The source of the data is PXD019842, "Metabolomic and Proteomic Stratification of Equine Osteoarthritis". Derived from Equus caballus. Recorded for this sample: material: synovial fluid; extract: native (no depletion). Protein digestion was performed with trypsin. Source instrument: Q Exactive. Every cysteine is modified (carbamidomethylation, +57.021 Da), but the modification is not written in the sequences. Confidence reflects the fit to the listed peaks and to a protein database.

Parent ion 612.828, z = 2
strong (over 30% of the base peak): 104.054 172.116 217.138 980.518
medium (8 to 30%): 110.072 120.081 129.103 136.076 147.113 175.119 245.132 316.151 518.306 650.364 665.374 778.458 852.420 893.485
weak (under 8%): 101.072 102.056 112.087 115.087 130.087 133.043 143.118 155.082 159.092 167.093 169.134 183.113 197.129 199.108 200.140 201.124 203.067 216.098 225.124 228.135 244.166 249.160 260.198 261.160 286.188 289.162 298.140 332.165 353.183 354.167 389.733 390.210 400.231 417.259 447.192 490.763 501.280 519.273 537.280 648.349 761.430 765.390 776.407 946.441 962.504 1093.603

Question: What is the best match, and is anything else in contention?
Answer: MLSDLFTNRK
Conf.: 99%

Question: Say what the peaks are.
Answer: 147.113 (y1) | 417.259 (y3) | 518.306 (y4) | 665.374 (y5) | 778.458 (y6) | 389.733 (y6++) | 893.485 (y7) | 980.518 (y8) | 490.763 (y8++) | 1093.603 (y9) | 245.132 (b2) | 332.165 (b3) | 447.192 (b4) | 129.103 (y1-H2O) | 130.087 (y1-NH3) | 286.188 (y2-NH3) | 400.231 (y3-NH3) | 501.280 (y4-NH3) | 648.349 (y5-NH3) | 761.430 (y6-NH3) | 962.504 (y8-H2O) | 217.138 (a2) | 183.113 (int. LS-H2O) | 201.124 (int. LS) | 203.067 (int. SD) | 216.098 (int. TN) | 261.160 (int. LF) | 298.140 (int. LSD-H2O) | 316.151 (int. LSD) | 104.054 (imm M) | 112.087 (imm R-NH3) | 120.081 (imm F)

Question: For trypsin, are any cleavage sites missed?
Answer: Missed after R9; count 1.

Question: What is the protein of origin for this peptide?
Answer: Carboxylic ester hydrolase (LOC100050992, A0A3Q2HQV6), residues 141 to 150; it is shared, with other genes numbering 1.